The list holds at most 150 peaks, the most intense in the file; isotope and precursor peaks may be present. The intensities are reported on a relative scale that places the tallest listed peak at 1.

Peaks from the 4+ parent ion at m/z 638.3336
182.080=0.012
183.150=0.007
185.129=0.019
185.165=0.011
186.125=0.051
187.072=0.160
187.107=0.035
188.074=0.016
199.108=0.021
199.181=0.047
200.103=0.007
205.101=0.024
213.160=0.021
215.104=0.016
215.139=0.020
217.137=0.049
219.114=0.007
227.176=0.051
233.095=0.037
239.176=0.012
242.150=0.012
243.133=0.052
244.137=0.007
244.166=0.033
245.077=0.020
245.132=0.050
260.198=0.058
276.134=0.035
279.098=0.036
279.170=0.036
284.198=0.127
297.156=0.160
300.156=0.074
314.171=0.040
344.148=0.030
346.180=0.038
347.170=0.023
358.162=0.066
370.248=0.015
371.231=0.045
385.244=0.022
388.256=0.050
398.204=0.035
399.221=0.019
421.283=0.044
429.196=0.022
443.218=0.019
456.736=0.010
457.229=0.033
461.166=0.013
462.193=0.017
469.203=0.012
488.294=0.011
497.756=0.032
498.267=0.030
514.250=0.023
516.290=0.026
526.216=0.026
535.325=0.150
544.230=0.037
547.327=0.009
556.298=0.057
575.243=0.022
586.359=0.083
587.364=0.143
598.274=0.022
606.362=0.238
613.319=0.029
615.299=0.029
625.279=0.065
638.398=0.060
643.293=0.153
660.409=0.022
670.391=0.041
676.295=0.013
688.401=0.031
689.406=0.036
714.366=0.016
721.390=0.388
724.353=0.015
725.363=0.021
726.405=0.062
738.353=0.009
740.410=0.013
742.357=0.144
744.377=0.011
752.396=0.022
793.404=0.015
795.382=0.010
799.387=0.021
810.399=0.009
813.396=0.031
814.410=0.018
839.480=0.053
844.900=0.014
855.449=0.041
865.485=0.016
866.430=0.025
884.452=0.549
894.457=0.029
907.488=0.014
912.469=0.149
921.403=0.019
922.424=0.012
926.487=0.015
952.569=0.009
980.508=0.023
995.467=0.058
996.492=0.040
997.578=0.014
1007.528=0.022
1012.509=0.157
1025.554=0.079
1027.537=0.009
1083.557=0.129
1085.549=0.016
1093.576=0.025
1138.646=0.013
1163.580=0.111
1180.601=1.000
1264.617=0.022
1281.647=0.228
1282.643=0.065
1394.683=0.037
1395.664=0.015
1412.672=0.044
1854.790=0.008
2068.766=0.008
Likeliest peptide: GELEDVVLGLLMTPAQYDAFQLK
ID confidence: confident, 99%
Competing matches: nothing close
PTMs: none; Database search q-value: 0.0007; Protein: Annexin A1a isoform X1 (anxa1a, A0A8M3AS99); Neutral mass: 2549.305 Da; Order taken from the database: G1-E2, L22-K23
Ion assignments:
ion	m/z
y(2)	260.198
y(3)	388.256
y(4)	535.325
y(5)	606.362
y(6)	721.390
y(7)	884.452
y(8)	1012.509
y(9)	1083.557
y(10)	1180.601
y(11)	1281.647
b(2)	187.072
b(3)	300.156
b(4)	429.196
b(5)	544.230
b(6)	643.293
b(7)	742.357
b(8)	855.449
b(9)	912.469
b(10)	1025.554
b(11)	1138.646
y(3)-H2O	370.248
y(3)-NH3	371.231
y(8)-H2O²⁺	497.756
y(10)-NH3	1163.580
y(11)-NH3	1264.617
y(12)-H2O	1394.683
y(12)-NH3	1395.664
b(5)-H2O	526.216
b(6)-H2O	625.279
b(7)-H2O	724.353
b(9)-H2O	894.457
a(6)	615.299
a(7)	714.366
VL-CO internal	185.165
DV-CO internal	187.107
TP internal	199.108
LL-CO internal	199.181
AQ internal	200.103
MT-CO internal	205.101
VL internal	213.160
DV internal	215.104
EL-CO internal	215.139
LM-CO internal	217.137
AF internal	219.114
LL internal	227.176
MT internal	233.095
QL internal	242.150
EL internal	243.133
ED internal	245.077
LM internal	245.132
FQ internal	276.134
YD internal	279.098
LGL internal	284.198
PAQ internal	297.156
DVV internal	314.171
EDV internal	344.148
LMT internal	346.180
AFQ internal	347.170
LED internal	358.162
TPAQ internal	398.204
LEDV internal	457.229
PAQYD internal	575.243
b(2) iso1	188.074
EL internal iso1	244.137
y(11) iso1	1282.643

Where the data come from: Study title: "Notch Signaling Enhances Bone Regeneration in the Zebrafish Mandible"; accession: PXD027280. Species of origin: Danio rerio. The sample was digested using trypsin. Note that the instrument was Q Exactive HF. Processing: isotope clusters collapsed and converted to charge 1; other peaks left as measured.